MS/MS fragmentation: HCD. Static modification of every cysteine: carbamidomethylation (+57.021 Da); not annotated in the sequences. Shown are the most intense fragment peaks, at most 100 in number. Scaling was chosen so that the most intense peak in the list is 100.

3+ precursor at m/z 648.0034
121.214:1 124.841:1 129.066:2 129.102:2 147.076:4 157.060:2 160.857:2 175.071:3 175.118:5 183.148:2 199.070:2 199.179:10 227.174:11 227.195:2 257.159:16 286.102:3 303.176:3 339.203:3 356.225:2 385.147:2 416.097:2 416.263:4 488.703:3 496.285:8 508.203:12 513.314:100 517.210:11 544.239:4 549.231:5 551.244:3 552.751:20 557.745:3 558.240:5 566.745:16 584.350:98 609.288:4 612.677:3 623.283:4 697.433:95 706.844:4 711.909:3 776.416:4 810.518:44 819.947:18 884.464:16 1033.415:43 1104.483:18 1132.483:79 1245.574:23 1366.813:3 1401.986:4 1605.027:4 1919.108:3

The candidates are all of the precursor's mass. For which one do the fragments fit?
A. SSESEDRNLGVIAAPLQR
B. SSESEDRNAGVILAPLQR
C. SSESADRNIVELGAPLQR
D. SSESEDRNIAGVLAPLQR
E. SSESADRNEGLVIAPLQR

B. Matched b and y ions per candidate: 10 for A, 18 for B, 9 for C, 13 for D and 15 for E.

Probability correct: 0.99
Peak identities:
int. AG: 129.066
a2: 147.076
b2-H2O: 157.060
b2: 175.071
y1: 175.118
int. IL-CO: 199.179
int. IL: 227.174
y4^2: 257.159
b3-H2O: 286.102
y2: 303.176
int. PLQ: 339.203
y3: 416.263
b9^2: 488.703
y4-NH3: 496.285
b10-H2O^2: 508.203
y4: 513.314
b10^2: 517.210
b11-H2O^2: 557.745
b11^2: 566.745
y5: 584.350
b12^2: 623.283
y6: 697.433
y13^2: 711.909
y7: 810.518
y15^2: 819.947
b10: 1033.415
a11: 1104.483
b11: 1132.483
b12: 1245.574